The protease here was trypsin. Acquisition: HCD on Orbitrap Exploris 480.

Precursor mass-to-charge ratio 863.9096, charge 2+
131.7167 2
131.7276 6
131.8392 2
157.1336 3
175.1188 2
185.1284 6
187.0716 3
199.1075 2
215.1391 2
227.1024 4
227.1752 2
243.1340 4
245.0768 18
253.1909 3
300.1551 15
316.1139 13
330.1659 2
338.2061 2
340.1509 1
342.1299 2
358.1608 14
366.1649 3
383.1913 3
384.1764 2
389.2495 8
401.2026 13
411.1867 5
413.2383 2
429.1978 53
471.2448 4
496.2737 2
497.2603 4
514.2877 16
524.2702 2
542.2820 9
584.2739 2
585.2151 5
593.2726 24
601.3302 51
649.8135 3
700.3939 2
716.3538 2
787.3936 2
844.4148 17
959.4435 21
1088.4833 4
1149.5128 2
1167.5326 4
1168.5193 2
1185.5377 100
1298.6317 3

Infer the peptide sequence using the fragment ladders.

Precursor record: m/z 863.9096 | charge 2+ | neutral mass 1725.805 Da.

From the C-terminus, the y series, with water plus one proton (19.018) as its origin:
y1 175.1188: +156.1010 = R
y3 389.2495: +214.1307 = a mass that would fit L/I + T
y5 601.3302: +212.0807 = a mass that would fit D + P
y6 716.3538: +115.0236 = D
y7 787.3936: +71.0398 = A
y8 844.4148: +57.0212 = G
y9 959.4435: +115.0287 = D
y10 1088.4833: +129.0398 = E
y11 1185.5377: +97.0544 = P
y12 1298.6317: +113.0940 = L/I
Difference between MH+ and the last y ion: 428.18 = unidentified residues

b fragments, read from the N-terminus, starting with one proton (1.007):
b2 185.1284: +184.1211 = a mass that would fit A + L/I
b3 300.1551: +115.0267 = D
b4 429.1978: +129.0427 = E
b5 542.2820: +113.0842 = L/I

Partial sequence: {184.1211}DELPEDGAD{212.0807}{214.1307}R. L is written for L/I.

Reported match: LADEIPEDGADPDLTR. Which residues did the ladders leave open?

LA accounts for the 184.1211 gap (calc. 184.121).
PD accounts for the 212.0807 gap (calc. 212.080).
LT accounts for the 214.1307 gap (calc. 214.132).
The peptide's calculated mass is 1725.806 Da.

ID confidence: almost certain, 99%
Matched peaks: 157.1336: a2 | 175.1188: y1 | 185.1284: b2 | 187.0716: AD internal | 199.1075: PE-CO internal | 215.1391: LT internal | 227.1024: PE internal | 243.1340: EI internal | 245.0768: DE internal | 300.1551: b3 | 316.1139: ADE internal | 330.1659: DLT internal | 340.1509: DEI-H2O internal | 342.1299: PED internal | 358.1608: DEI internal | 389.2495: y3 | 401.2026: a4 | 411.1867: b4-H2O | 429.1978: b4 | 514.2877: a5 | 524.2702: b5-H2O | 542.2820: b5 | 585.2151: PEDGAD internal | 593.2726: y11++ | 601.3302: y5 | 649.8135: y12++ | 716.3538: y6 | 787.3936: y7 | 844.4148: y8 | 959.4435: y9 | 1088.4833: y10 | 1167.5326: y11-H2O | 1168.5193: y11-NH3 | 1185.5377: y11 | 1298.6317: y12